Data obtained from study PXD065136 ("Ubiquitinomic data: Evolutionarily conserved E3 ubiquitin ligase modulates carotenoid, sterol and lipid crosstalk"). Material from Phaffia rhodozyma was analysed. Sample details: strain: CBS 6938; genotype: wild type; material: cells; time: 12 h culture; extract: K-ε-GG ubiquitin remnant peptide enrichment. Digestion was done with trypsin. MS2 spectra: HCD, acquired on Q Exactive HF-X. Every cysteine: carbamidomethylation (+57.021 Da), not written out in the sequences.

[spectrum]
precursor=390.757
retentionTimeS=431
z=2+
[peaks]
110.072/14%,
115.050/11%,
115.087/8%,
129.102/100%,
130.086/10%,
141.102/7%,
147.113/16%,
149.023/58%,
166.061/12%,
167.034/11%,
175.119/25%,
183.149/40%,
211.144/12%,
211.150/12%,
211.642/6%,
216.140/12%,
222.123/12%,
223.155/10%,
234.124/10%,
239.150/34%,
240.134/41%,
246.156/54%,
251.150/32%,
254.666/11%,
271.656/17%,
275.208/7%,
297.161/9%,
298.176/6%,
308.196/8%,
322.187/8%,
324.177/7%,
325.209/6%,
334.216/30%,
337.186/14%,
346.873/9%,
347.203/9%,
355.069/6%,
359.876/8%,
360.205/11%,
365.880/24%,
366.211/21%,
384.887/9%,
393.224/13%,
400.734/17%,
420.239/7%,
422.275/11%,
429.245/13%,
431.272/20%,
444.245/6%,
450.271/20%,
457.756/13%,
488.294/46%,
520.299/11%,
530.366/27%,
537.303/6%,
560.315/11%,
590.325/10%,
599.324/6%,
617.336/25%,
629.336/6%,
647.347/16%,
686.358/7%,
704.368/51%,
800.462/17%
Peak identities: [(110.072, "imm(H)"), (129.102, "y1-H2O+"), (130.086, "y1-NH3+"), (147.113, "y1+"), (223.155, "a2+"), (251.150, "b2+"), (275.208, "y2+"), (322.187, "b3+"), (334.216, "y6++"), (393.224, "b4+"), (488.294, "b5-H2O+"), (530.366, "y5+")]
Call: LHAALKK
Conf.: 0.99
Could also be: n/a
Elemental formula: C36H65N11O8; Matched intensity: 28%; Bonds covered: 6 of 6; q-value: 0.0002; Protein: Nascent polypeptide-associated complex subunit beta (A0A0F7SP57); Location: 40-46; Organism: Phaffia rhodozyma